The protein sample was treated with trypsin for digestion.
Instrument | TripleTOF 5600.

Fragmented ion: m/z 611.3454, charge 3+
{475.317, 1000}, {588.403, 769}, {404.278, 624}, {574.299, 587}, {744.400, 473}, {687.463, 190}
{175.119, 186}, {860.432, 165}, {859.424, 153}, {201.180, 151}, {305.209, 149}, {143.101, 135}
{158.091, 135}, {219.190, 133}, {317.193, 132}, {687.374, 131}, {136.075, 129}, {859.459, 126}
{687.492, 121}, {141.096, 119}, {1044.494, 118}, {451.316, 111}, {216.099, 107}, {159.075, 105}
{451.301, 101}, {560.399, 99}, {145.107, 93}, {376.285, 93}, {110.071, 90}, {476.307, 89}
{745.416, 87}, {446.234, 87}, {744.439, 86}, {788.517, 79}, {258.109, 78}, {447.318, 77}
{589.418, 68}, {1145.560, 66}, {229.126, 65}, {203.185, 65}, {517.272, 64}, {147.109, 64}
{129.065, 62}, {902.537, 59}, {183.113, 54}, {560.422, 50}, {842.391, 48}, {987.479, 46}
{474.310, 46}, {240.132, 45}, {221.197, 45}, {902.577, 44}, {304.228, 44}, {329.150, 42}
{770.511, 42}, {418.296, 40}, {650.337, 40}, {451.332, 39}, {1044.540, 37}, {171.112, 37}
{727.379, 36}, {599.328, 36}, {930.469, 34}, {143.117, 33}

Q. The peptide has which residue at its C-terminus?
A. Arginine (R)

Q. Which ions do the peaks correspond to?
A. 175.119 is y1, 859.459 is y9, 1044.540 is y12, 404.278 is b1, 475.317 is b2, 588.403 is b3, 687.463 is b4, 788.517 is b5, 902.577 is b7, 158.091 is y1-NH3, 229.126 is y4-NH3^2, 770.511 is b5-H2O, 376.285 is a1, 447.318 is a2, 560.399 is a3, 129.065 is internal GA, 143.117 is internal GI-CO, 159.075 is internal TG, 171.112 is internal GI, 216.099 is internal TGG, 258.109 is internal GAE

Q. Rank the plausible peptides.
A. {"(+304.21)-VAIVTGGASGIGAEAVR": "highly likely, 90%"}

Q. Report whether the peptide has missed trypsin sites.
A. Missed cleavages: none.